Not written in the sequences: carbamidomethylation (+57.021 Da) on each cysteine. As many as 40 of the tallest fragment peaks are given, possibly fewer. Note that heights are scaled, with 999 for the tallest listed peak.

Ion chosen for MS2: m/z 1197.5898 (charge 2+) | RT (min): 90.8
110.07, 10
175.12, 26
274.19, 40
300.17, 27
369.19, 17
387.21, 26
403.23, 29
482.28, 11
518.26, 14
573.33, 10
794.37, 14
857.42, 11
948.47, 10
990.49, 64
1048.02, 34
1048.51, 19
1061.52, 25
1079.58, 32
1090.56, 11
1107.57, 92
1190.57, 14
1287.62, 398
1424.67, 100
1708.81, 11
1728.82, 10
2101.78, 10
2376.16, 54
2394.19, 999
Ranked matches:
1) LWSLWGNLHPEAPVFEDEVR - 90%
Modified residues: none
Explained intensity: 95%
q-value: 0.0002
Source protein: MIP05510p (CG12973, Q9VP43)
Residues: 1516-1535
Protein's organism: Drosophila melanogaster
Residues the ladder does not order: L1-W2, L4-W5, G6-N7, P13-V14, F15-E16
Fragment matches: 110.07 -> imm(H), 175.12 -> y1, 274.19 -> y2, 300.17 -> b2, 369.19 -> b3-H2O, 387.21 -> b3, 403.23 -> y3, 482.28 -> b4-H2O, 518.26 -> y4, 794.37 -> y6, 857.42 -> b7, 990.49 -> y8, 1048.02 -> y18^2+, 1061.52 -> y9, 1079.58 -> a9, 1090.56 -> b9-NH3, 1107.57 -> b9, 1190.57 -> y10, 1287.62 -> y11, 1424.67 -> y12, 1708.81 -> y15, 2394.19 -> precursor

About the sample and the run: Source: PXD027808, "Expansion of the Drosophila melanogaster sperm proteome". The biological material was derived from Drosophila melanogaster. The sample: strain: w1118; material: sperm from seminal vesicles; time: 7 days old; medium: cornmeal medium. Cleaved with trypsin. The mass spectrometer was Q Exactive.